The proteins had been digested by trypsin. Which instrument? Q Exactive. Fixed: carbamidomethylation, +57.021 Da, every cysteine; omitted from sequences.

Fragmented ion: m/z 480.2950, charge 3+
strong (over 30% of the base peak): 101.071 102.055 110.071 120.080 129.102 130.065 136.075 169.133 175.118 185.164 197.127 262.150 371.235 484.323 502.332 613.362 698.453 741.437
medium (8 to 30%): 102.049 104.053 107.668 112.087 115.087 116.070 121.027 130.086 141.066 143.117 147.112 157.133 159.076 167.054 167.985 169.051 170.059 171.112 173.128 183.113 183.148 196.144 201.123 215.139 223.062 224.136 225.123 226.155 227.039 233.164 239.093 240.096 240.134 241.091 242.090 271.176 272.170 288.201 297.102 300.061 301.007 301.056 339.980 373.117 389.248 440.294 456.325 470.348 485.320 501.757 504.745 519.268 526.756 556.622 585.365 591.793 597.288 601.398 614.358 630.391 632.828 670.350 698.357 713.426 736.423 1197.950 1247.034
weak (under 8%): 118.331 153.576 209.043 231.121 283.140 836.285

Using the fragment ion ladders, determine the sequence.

The precursor's neutral mass is 1437.863 Da, given m/z 480.2950 and charge 3+.

With water plus a proton (19.018) as the starting point, the y ladder from the C-terminus reads:
y1 175.118: +156.100 = R
y2 288.201: +113.083 = L/I
y3 389.248: +101.047 = T
y4 502.332: +113.084 = L/I
y5 601.398: +99.066 = V
y6 698.453: +97.055 = P
MH+ exceeds the last y ion by 740.42, corresponding to an open gap

Starting from a proton (1.007), the b series reads from the N-terminus:
b ion 371.235: +370.228 = an open gap
b ion 484.323: +113.088 = L/I
b ion 613.362: +129.039 = E

Across the two ladders, b 613.362 to the complement of y 698.453: 128.06 = Q

Partial sequence: [370.228 Da]LEQPVLTLR. I and L are not distinguished.

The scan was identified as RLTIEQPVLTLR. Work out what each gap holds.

370.228 Da is RLT, whose residues add up to 370.233.
Peptide mass: 1437.867 Da (calculated).

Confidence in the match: very high, 99%
Peak annotations: 101.071 imm(Q), 102.055 imm(E), 112.087 imm(R-17), 175.118 y1, 271.176 y2-17, 288.201 y2, 371.235 b3, 389.248 y3, 456.325 a4, 484.323 b4, 502.332 y4, 585.365 a5, 601.398 y5, 613.362 b5, 698.453 y6